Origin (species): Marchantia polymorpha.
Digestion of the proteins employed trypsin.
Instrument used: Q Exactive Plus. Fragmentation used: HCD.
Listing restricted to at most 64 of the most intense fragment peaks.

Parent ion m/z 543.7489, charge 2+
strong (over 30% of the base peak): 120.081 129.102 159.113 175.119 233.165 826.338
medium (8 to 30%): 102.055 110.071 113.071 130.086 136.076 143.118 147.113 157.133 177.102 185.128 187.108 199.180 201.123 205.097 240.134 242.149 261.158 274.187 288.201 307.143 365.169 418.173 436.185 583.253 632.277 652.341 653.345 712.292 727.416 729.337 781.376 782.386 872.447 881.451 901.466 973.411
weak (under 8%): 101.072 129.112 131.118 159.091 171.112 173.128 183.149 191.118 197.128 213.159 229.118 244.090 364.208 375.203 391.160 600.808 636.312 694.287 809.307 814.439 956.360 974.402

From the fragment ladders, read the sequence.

Since the precursor at m/z 543.7489 has charge 2+, its neutral mass is 1085.483 Da.

y ladder (C-terminus first), start = water + proton (19.018):
y1 147.113: +128.095 = K
y2 307.143: +160.030 = C(+57.02)
y3 436.185: +129.042 = E
y4 583.253: +147.068 = F
y5 712.292: +129.039 = E
y6 826.338: +114.046 = N
y7 973.411: +147.073 = F
Between the last y ion and the whole peptide (MH+): 113.08 = L/I

With a proton (1.007) as the starting point, the b ladder from the N-terminus reads:
b2 261.158: +260.151 = perhaps F + L/I (order unknown)
b3 375.203: +114.045 = N

For the matched peptide, LFNEFEC[Carbamidomethyl]K, the calculated mass is 1085.485 Da. Telling L from I takes more than these masses.

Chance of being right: 0.99
Fragment matches: 102.06 is imm(E), 120.08 is imm(F), 129.10 is y1-H2O, 130.09 is y1-NH3, 147.11 is y1, 233.17 is a2, 261.16 is b2, 307.14 is y2, 375.20 is b3, 391.16 is internal-FNE, 418.17 is y3-H2O, 436.19 is y3, 583.25 is y4, 694.29 is y5-H2O, 712.29 is y5, 809.31 is y6-NH3, 826.34 is y6, 973.41 is y7